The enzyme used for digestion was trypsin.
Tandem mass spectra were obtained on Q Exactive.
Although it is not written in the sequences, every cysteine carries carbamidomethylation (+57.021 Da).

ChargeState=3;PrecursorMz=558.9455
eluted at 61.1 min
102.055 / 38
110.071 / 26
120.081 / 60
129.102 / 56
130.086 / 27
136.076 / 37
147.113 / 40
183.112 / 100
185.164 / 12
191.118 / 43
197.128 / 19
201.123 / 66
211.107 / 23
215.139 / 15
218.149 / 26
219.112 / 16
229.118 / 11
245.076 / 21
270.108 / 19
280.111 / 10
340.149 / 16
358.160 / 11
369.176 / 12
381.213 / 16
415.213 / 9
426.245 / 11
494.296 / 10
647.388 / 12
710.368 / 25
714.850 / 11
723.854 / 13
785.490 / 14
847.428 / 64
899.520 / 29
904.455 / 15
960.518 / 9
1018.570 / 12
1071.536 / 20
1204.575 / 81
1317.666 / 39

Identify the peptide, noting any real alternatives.
EVELDELHTDIYAK [high, 99%]

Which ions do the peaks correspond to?
- 147.113: y1+
- 218.149: y2+
- 381.213: y3+
- 494.296: y4+
- 710.368: y6+
- 847.428: y7+
- 960.518: y8+
- 1204.575: y10+
- 1317.666: y11+
- 723.854: y12++
- 229.118: b2+
- 358.160: b3+
- 129.102: y1-H2O+
- 130.086: y1-NH3+
- 415.213: y7-H2O++
- 1071.536: y9-H2O+
- 714.850: y12-H2O++
- 211.107: b2-H2O+
- 340.149: b3-H2O+
- 102.055: a1+
- 201.123: a2+
- 245.076: internal DE
- 110.071: imm H
- 136.076: imm Y

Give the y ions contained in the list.
y1, y2, y3, y4, y6, y7, y8, y10, y11 and y12.

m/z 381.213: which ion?
The ion observed at m/z 381.213 is y3+. It represents the last 3 residues (YAK), charge 1+.

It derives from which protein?
Pyruvate dehydrogenase E1 component subunit alpha (Pdha2, Q9W4H4), residues 359 to 372.

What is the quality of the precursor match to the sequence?
The mass error is -0.1 ppm, as the calculated m/z is 558.9456.